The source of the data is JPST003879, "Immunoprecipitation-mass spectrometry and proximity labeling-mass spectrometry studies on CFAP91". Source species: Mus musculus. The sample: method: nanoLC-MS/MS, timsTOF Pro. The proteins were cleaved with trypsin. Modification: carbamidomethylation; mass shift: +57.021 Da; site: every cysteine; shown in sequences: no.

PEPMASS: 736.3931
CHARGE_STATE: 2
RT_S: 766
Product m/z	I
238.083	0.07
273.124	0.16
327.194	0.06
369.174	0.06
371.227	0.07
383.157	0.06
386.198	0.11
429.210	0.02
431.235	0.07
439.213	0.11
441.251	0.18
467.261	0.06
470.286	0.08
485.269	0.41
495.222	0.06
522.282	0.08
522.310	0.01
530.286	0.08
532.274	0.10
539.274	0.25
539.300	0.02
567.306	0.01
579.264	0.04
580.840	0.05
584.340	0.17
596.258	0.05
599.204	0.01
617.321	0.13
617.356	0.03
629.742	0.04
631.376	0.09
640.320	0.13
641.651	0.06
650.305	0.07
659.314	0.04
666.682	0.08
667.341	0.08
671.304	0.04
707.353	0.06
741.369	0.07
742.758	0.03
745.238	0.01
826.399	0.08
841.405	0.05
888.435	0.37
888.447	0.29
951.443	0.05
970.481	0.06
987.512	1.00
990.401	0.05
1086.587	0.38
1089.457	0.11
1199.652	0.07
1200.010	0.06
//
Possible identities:
1. NSALVVFTTYTQK [near certain, 99%]
Mods: none
Calculated mass: 1470.7718 Da
Mass error: -0.1 ppm
Bond coverage: 7 of 12
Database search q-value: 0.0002
Precursor neutral mass: 1470.772 Da
Order taken from the database: N1-A3, Y10-K13
Ions assigned: 539.274 is y4+, 640.320 is y5+, 741.369 is y6+, 888.447 is y7+, 987.512 is y8+, 1086.587 is y9+, 1199.652 is y10+, 273.124 is b3+, 386.198 is b4+, 485.269 is b5+, 584.340 is b6+, 970.481 is y8-NH3+, 369.174 is b4-NH3+, 467.261 is b5-H2O+, 567.306 is b6-NH3+, 371.227 is internal SALV